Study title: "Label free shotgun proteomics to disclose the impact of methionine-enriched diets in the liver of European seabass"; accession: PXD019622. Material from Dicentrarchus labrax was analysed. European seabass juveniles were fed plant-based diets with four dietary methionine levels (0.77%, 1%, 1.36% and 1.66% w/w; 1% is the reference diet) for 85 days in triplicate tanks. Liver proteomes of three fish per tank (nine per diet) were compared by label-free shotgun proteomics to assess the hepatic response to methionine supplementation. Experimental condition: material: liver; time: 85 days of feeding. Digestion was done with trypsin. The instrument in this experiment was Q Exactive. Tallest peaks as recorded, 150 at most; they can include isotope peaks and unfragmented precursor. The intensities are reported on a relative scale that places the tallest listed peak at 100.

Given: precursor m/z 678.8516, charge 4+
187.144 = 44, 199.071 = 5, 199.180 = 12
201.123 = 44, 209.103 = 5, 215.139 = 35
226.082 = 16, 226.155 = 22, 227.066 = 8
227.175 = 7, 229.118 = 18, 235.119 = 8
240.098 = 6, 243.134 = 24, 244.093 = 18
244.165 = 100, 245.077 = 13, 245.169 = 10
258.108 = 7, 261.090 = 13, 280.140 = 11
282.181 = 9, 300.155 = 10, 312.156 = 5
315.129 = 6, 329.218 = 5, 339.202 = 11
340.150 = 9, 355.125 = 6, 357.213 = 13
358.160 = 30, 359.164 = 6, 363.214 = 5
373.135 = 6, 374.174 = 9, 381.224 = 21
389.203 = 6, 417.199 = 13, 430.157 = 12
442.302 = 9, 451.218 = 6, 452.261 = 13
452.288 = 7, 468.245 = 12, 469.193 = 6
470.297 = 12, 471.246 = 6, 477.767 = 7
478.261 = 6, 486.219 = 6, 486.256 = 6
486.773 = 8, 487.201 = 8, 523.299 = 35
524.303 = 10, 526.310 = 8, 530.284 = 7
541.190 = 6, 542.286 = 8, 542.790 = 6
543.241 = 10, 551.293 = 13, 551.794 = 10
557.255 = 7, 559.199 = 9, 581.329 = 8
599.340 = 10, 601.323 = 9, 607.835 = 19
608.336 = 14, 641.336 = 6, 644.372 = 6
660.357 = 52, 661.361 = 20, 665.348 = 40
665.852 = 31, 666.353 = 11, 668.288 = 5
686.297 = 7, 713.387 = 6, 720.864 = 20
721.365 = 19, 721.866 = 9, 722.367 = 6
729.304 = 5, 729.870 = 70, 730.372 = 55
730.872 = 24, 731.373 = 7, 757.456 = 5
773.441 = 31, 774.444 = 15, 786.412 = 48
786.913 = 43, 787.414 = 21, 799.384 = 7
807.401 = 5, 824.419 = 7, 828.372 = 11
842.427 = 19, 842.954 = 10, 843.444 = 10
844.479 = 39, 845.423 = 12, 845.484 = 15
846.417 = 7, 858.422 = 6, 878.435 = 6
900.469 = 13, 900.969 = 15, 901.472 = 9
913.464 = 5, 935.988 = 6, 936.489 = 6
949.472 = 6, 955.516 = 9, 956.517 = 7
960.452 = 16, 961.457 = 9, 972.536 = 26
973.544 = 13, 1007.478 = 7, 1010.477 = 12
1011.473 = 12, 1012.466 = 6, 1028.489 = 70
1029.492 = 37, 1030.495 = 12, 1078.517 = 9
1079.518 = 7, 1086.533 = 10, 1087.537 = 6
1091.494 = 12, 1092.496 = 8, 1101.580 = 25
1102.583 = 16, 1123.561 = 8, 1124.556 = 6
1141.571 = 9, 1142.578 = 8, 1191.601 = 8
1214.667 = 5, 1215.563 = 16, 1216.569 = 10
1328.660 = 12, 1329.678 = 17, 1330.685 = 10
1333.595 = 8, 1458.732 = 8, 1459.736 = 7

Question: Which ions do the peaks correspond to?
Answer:
y2: 244.17
y3: 381.22
y4: 452.26
y5: 523.30
y6: 660.36
y7: 773.44
y8: 844.48
y9: 972.54
y9^2: 486.77
y10: 1101.58
y10^2: 551.29
y11: 1214.67
y11^2: 607.84
y12^2: 665.35
y13: 1458.73
y13^2: 729.87
y14^2: 786.41
y15^2: 842.95
y16^2: 900.47
y17^2: 935.99
b2: 201.12
b4: 357.21
b5: 470.30
b6: 599.34
b7: 713.39
b8: 842.43
b9: 913.46
b10: 1028.49
b11: 1141.57
y2-18: 226.16
y3-18: 363.21
y9-17: 955.52
y9-17^2: 478.26
y10-18^2: 542.29
y13-18^2: 720.86
b3-18: 282.18
b4-18: 339.20
b5-18: 452.29
b6-18: 581.33
b8-18: 824.42
b10-18: 1010.48
b11-18: 1123.56
a4: 329.22
a5: 442.30
internal II-28: 199.18
internal HA: 209.10
internal LE-28: 215.14
internal EN-18: 226.08
internal ED-18: 227.07
internal II: 227.18
internal DI: 229.12
internal HP: 235.12
internal EQ-18: 240.10
internal LE: 243.13
internal EN: 244.09
internal ED: 245.08
internal EQ: 258.11
internal HAA: 280.14
internal GLE: 300.16
internal NEA: 315.13
internal IED-18: 340.15
internal ENE-18: 355.13
internal IED: 358.16
internal ENE: 373.14
internal HAAH: 417.20
internal NEAD: 430.16
internal DIIE: 471.25
internal LENE: 486.22
internal EDLE: 487.20
y2 iso1: 245.17
internal IED iso1: 359.16
y5 iso1: 524.30
y10-18^2 iso1: 542.79
y10^2 iso1: 551.79
y11^2 iso1: 608.34
y6 iso1: 661.36
y12^2 iso1: 665.85
y12^2 iso2: 666.35
y13-18^2 iso1: 721.37
y13-18^2 iso2: 721.87
y13-18^2 iso3: 722.37
y13^2 iso1: 730.37
y13^2 iso2: 730.87
y13^2 iso3: 731.37
y7 iso1: 774.44
y14^2 iso1: 786.91
y14^2 iso2: 787.41
y8 iso1: 845.48
y16^2 iso1: 900.97
y16^2 iso2: 901.47
y17^2 iso1: 936.49
y9-17 iso1: 956.52
y9 iso1: 973.54
b10-18 iso1: 1011.47
b10 iso1: 1029.49
b10 iso2: 1030.50
y10 iso1: 1102.58
b11-18 iso1: 1124.56
b11 iso1: 1142.58
y13 iso1: 1459.74

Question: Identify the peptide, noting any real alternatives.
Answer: LSVGLENEADIIEDLEQALHAAHPK (99%)

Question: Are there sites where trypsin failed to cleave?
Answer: Count: 0.

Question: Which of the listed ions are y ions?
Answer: y2, y3, y4, y5, y6, y7, y8, y9, y10, y11, y12, y13, y14, y15, y16 and y17.

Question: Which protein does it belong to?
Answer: Cystathionine gamma-lyase (cth, A0A8P4GIV2), residues 383 to 407.